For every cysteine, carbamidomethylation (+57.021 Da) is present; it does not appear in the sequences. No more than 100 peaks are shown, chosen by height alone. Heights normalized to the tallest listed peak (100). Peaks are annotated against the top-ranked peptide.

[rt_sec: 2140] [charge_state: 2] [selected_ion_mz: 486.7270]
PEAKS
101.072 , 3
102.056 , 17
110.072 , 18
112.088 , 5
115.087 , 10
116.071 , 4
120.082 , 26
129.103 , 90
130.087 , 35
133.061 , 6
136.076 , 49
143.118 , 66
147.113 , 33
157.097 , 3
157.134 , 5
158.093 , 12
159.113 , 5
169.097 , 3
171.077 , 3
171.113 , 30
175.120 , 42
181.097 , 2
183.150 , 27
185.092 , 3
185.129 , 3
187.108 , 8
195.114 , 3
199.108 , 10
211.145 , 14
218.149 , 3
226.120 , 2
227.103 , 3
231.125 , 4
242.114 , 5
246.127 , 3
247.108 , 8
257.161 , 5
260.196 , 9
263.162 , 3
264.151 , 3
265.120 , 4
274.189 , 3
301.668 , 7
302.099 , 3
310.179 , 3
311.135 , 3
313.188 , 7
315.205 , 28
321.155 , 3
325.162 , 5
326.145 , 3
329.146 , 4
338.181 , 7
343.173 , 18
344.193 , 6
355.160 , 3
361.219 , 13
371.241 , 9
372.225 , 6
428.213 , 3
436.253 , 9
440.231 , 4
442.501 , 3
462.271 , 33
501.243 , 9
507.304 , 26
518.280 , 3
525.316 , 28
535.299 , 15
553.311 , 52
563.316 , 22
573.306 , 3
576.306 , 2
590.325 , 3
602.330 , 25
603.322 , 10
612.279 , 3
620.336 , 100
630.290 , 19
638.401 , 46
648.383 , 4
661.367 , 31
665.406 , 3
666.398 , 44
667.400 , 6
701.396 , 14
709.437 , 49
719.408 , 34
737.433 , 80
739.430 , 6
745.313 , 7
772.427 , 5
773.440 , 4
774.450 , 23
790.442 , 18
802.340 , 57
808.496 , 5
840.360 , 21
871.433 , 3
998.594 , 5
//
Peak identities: 175.12 y1, 338.18 y2, 501.24 y3, 630.29 y4, 745.31 y5, 802.34 y6, 171.11 b2, 158.09 y1-NH3, 321.16 y2-NH3, 612.28 y4-H2O, 143.12 a2, 102.06 imm. E, 112.09 imm. R-NH3, 136.08 imm. Y
Possible sequences:
#1 GLGDEYYR, 99%
PTMs: none | Error: +4.7 ppm | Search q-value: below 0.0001 | Source protein: Methyltransferase (FUT82_14645, A0A0B7H116) | Position in protein: 286-293 | Observed mass: 971.439 Da
Probably co-isolated: EGRPIIAVGTTSVR, 3+, precursor 485.95. Ions: 274.19 y2, 343.17 b3, 361.22 y3, 462.27 y4, 553.31 b5, 563.32 y5, 620.34 y6, 666.40 b6, 719.41 y7, 737.43 b7, 790.44 y8

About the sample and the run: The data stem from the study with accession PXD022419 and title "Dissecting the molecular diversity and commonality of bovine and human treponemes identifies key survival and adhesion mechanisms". Recorded for this sample: material: cell pellet. Proteolytic enzyme: trypsin. Instrument = Q Exactive.